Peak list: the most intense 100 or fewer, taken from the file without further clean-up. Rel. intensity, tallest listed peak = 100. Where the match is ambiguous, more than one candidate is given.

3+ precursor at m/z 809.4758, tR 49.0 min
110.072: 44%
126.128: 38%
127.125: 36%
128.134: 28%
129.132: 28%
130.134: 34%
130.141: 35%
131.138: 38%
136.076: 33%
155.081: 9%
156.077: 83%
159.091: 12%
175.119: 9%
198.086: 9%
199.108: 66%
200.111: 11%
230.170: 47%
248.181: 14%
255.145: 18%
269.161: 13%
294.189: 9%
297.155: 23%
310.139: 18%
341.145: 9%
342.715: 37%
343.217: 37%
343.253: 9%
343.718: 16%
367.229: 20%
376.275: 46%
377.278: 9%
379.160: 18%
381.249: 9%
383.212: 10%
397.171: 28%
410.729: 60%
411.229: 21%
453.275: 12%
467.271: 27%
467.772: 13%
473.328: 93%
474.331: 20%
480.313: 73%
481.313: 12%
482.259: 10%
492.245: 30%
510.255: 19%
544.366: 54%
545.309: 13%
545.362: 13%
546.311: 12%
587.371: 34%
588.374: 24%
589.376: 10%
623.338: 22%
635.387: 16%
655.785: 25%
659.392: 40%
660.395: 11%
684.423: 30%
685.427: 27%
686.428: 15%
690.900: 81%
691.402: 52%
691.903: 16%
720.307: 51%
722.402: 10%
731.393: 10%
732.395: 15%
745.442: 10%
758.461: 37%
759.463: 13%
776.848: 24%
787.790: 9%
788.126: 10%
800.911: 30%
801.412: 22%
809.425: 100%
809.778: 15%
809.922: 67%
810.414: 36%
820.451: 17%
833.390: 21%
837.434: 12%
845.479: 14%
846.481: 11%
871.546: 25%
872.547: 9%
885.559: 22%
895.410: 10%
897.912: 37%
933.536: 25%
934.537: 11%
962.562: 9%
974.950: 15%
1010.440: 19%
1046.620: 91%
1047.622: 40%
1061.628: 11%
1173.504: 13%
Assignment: (tmt)-HIPQDLLPPDSIIVDAPK(tmt) (99%)
PTMs: a TMT 6/10/11-plex tag on the N-terminus and a TMT 6/10/11-plex tag on K18; Explained intensity: 51%; Backbone bonds with an ion: 11 of 17; Specificity: one end was not made by the enzyme; Residues the ladder does not order: P3-D5, P8-I12
Peak annotations: [(110.072, "imm H"), (126.128, "tag reporter"), (127.125, "tag reporter"), (128.134, "tag reporter"), (129.132, "tag reporter"), (130.134, "tag reporter"), (130.141, "tag reporter"), (131.138, "tag reporter"), (230.170, "whole tag"), (310.139, "int. PPD"), (341.145, "int. PQD"), (367.229, "b1+"), (376.275, "y1+"), (377.278, "y1+ M+1"), (397.171, "int. PPDS"), (410.729, "b5++"), (411.229, "b5++ M+1"), (467.271, "b6++"), (467.772, "b6++ M+1"), (473.328, "y2+"), (474.331, "y2+ M+1"), (480.313, "b2+"), (481.313, "b2+ M+1"), (510.255, "int. PPDSI"), (544.366, "y3+"), (623.338, "int. PPDSII"), (659.392, "y4+"), (660.395, "y4+ M+1"), (690.900, "y11++"), (691.402, "y11++ M+1"), (691.903, "y11++ M+2"), (758.461, "y5+"), (759.463, "y5+ M+1"), (820.451, "b5+"), (871.546, "y6+"), (872.547, "y6+ M+1"), (933.536, "b6+"), (934.537, "b6+ M+1"), (1046.620, "b7+"), (1047.622, "b7+ M+1")]

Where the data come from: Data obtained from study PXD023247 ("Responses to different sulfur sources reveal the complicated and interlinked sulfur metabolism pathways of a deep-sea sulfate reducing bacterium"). The sample originates from Oceanidesulfovibrio marinus. Conditions of this sample: run type: fraction series; strain: CS1; material: cells. Digestion of the proteins employed trypsin. Spectra were recorded on Q Exactive Plus using HCD fragmentation.